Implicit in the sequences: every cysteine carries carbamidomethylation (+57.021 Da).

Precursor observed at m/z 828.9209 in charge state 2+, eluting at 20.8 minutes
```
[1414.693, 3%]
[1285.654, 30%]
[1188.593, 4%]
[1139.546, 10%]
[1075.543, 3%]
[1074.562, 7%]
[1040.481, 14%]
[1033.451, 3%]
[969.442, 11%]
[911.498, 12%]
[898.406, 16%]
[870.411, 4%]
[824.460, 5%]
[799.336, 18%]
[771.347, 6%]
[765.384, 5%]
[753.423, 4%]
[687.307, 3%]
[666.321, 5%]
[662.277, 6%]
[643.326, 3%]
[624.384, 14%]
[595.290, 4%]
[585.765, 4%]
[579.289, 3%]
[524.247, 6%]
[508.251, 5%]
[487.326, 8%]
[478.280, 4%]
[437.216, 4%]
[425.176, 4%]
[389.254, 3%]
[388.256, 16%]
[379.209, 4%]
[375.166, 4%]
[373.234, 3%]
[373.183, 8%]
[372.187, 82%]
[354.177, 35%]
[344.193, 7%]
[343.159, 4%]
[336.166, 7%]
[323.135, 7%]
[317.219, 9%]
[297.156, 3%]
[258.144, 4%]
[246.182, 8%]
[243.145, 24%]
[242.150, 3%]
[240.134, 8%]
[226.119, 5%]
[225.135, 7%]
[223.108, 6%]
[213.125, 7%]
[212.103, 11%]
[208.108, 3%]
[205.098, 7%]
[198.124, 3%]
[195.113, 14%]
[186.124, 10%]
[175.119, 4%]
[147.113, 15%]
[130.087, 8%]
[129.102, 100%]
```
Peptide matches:
1) GGKEPNYSAEHVAAVK | 99%
Mods: none
Formula: C72H113N21O24
Monoisotopic mass: 1655.8267 Da
Mass error: +0.3 ppm
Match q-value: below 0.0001
Source protein: Phospho-2-dehydro-3-deoxyheptonate aldolase (aroG, B4ESS9)
Peak identities:
- 129.10: y1-H2O
- 372.19: b4
- 354.18: b4-H2O
- 1285.65: y12
- 243.15: b3
- 388.26: y4
- 147.11: y1
- 624.38: y6
- 911.50: y9
- 212.10: PN internal
- 186.12: GK internal
- 317.22: y3
- 246.18: y2
- 240.13: KE-H2O internal
- 130.09: y1-NH3
- 487.33: y5
- 225.14: b3-H2O
- 1074.56: y10
- 344.19: a4
- 662.28: PNYSAE internal
- 824.46: y8
- 226.12: b3-NH3
- 1188.59: y11
- 437.22: AEHV internal
- 425.18: SAEH internal
- 375.17: PNY internal
- 585.77: b11(2+)
- 753.42: y7
- 379.21: HVAA internal
- 258.14: KE internal
- 1414.69: y13
- 242.15: VAA internal
- 1033.45: b10
- 643.33: y12(2+)

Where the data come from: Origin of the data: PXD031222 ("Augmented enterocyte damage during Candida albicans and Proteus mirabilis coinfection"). The study's record names Candida albicans and Proteus mirabilis HI4320. Conditions of this sample: strain: HI4320; medium: KBM cell culture medium; treatment: none (unconditioned medium); time: 5 h. For digestion, trypsin was used. These spectra were measured on Q Exactive HF.